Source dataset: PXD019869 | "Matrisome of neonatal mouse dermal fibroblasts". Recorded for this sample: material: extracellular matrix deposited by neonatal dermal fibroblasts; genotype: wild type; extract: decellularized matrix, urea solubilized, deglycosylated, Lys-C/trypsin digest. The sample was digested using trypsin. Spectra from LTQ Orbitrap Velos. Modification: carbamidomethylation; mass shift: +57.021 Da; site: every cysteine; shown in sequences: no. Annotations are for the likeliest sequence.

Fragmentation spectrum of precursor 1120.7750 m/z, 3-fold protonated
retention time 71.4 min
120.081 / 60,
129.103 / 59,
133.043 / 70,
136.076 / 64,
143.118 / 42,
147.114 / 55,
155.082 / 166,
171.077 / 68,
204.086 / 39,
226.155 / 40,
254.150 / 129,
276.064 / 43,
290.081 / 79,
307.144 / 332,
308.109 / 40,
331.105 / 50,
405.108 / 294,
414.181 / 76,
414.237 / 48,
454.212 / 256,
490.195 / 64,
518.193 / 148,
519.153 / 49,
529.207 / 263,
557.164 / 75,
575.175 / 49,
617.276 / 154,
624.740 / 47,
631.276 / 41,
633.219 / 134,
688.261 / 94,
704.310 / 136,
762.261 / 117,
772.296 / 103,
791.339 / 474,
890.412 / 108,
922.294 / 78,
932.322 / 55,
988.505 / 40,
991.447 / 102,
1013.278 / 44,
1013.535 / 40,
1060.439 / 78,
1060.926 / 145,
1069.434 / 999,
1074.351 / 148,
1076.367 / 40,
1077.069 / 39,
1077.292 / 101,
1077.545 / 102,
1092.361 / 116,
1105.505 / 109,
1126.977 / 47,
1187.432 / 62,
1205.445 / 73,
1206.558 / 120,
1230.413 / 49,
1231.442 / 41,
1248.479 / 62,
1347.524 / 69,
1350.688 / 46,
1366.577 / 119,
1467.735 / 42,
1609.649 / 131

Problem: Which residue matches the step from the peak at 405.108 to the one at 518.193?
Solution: The peaks are 113.085 apart, matching leucine or isoleucine (L/I) with residue mass 113.084.

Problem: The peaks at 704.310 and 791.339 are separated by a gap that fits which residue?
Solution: The gap is 87.029, which matches serine (S), residue mass 87.032.

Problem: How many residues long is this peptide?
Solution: 29 residues.

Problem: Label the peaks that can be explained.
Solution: 147.11 = y1, 307.14 = y2, 454.21 = y3, 617.28 = y4, 704.31 = y5, 791.34 = y6, 890.41 = y7, 991.45 = y8, 1105.51 = y9, 1206.56 = y10, 1366.58 = y11, 1609.65 = y14, 1069.43 = y19^2, 290.08 = b2, 405.11 = b3, 518.19 = b4, 633.22 = b5, 762.26 = b6, 922.29 = b7, 129.10 = y1-H2O, 1060.44 = y19-H2O^2, 1060.93 = y19-NH3^2, 1092.36 = b9-H2O, 1205.45 = b10-H2O, 133.04 = a1, 490.20 = a4, 155.08 = int PG, 254.15 = int PGV, 276.06 = int CD, 308.11 = int FC, 414.18 = int PGVC, 529.21 = int PGVCD, 120.08 = immonium F, 136.08 = immonium Y

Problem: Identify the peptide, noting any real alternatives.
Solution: CEDIDECSTIPGVCDGGECTNTVSSYFCK
Confidence: 0.99
Close rivals: -

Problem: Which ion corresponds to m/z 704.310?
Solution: The signal at m/z 704.310 is annotated y5: the last 5 residues (SYFCK), charge 1+.